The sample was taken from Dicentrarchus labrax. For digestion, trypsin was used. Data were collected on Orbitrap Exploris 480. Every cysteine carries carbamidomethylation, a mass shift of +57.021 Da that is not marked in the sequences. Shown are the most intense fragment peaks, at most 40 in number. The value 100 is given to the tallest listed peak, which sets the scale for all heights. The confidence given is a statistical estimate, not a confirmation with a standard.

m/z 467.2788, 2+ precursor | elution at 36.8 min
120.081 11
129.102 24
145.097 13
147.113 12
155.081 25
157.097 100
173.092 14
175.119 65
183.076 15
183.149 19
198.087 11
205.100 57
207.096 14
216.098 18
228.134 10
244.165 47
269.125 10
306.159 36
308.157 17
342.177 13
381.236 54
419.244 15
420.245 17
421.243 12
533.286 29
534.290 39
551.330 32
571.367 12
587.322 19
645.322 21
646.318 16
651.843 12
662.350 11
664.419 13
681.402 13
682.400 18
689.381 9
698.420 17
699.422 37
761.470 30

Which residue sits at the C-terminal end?
Arginine, R.

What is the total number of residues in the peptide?
Residues: 8.

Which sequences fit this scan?
ATPIKFTR (secure)

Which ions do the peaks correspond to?
120.081 [immonium F], 145.097 [a2], 155.081 [b2-H2O], 173.092 [b2], 175.119 [y1], 381.236 [y6++], 551.330 [y4], 664.419 [y5], 761.470 [y6]

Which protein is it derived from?
coagulation factor Xa (A0A8C4HAE4), residues 329 to 336; it is shared, with other genes numbering 1.

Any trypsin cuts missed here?
1 skipped, after K5.

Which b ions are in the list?
b2.

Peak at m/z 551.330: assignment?
The signal at m/z 551.330 corresponds to y4, namely the last 4 residues (KFTR), charge 1+.